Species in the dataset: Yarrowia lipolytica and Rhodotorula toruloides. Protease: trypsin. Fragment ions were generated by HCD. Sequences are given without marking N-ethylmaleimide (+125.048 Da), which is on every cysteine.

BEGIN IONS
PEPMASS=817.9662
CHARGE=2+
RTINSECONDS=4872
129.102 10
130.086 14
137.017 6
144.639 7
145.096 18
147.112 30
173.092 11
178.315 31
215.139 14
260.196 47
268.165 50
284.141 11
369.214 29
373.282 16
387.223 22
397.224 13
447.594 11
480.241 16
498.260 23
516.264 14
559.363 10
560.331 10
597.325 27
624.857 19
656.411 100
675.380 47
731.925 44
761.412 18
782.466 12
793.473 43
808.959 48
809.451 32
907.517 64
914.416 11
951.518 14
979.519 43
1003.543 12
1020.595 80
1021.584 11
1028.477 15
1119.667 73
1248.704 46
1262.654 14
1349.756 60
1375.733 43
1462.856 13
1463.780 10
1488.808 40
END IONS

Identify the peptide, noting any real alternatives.
ATLTEVLNHPWILK
Match probability: 0.99

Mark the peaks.
m/z 147.112: y(1)+
m/z 260.196: y(2)+
m/z 373.282: y(3)+
m/z 559.363: y(4)+
m/z 656.411: y(5)+
m/z 793.473: y(6)+
m/z 907.517: y(7)+
m/z 1020.595: y(8)+
m/z 1119.667: y(9)+
m/z 560.331: y(9)++
m/z 1248.704: y(10)+
m/z 624.857: y(10)++
m/z 1349.756: y(11)+
m/z 675.380: y(11)++
m/z 1462.856: y(12)+
m/z 731.925: y(12)++
m/z 173.092: b(2)+
m/z 387.223: b(4)+
m/z 516.264: b(5)+
m/z 979.519: b(9)+
m/z 1262.654: b(11)+
m/z 1375.733: b(12)+
m/z 1488.808: b(13)+
m/z 129.102: y(1)-H2O+
m/z 130.086: y(1)-NH3+
m/z 268.165: b(3)-H2O+
m/z 369.214: b(4)-H2O+
m/z 498.260: b(5)-H2O+
m/z 597.325: b(6)-H2O+
m/z 145.096: a(2)+
m/z 951.518: a(9)+
m/z 808.959: precursor-H2O++
m/z 809.451: precursor-NH3++
m/z 215.139: internal TL
m/z 284.141: internal PW
m/z 397.224: internal PWI